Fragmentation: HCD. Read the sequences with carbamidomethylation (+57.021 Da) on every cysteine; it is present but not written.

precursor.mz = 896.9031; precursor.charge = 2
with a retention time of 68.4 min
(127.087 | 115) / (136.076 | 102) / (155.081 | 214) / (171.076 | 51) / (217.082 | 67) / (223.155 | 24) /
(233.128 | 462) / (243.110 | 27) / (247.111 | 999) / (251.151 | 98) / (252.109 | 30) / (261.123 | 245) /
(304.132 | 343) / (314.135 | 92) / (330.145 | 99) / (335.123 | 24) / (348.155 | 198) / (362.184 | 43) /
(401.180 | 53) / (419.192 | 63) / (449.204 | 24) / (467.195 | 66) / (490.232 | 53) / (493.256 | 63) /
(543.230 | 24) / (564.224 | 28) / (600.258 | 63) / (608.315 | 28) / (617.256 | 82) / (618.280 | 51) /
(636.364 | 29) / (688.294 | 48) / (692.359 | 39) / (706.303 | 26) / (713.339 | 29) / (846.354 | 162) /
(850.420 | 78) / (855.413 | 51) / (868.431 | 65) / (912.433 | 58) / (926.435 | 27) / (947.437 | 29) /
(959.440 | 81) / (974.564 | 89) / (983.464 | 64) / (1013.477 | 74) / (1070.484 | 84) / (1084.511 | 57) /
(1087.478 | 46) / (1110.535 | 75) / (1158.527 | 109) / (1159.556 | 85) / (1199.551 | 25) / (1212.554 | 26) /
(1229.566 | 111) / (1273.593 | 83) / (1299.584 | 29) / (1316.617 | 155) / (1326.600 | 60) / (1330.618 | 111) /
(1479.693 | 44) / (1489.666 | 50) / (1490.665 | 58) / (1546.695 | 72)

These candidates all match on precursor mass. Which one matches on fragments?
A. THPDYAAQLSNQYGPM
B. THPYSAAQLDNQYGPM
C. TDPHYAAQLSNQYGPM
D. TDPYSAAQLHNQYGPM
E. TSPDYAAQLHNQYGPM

D, sequence TDPYSAAQLHNQYGPM.

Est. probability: 99%
Fragment assignments: int. GP-CO at 127.087 | imm(Y) at 136.076 | int. GP at 155.081 | b2 at 217.082 | int. LH-CO at 223.155 | int. PY-CO at 233.128 | int. NQ at 243.110 | y2 at 247.111 | int. LH at 251.151 | int. HN at 252.109 | int. PY at 261.123 | y3 at 304.132 | b3 at 314.135 | int. PYS-H2O at 330.145 | int. PYS at 348.155 | int. PYSA at 419.192 | y4 at 467.195 | int. PYSAA at 490.232 | int. HNQY at 543.230 | b5 at 564.224 | b6-H2O at 617.256 | b7-H2O at 688.294 | b7 at 706.303 | y7 at 846.354 | b9 at 947.437 | y8 at 959.440 | y9-NH3 at 1070.484 | b10 at 1084.511 | y9 at 1087.478 | y10 at 1158.527 | y11-NH3 at 1212.554 | y11 at 1229.566 | y12-NH3 at 1299.584 | y12 at 1316.617 | b12 at 1326.600 | y13 at 1479.693 | b13 at 1489.666 | b13+i at 1490.665 | b14 at 1546.695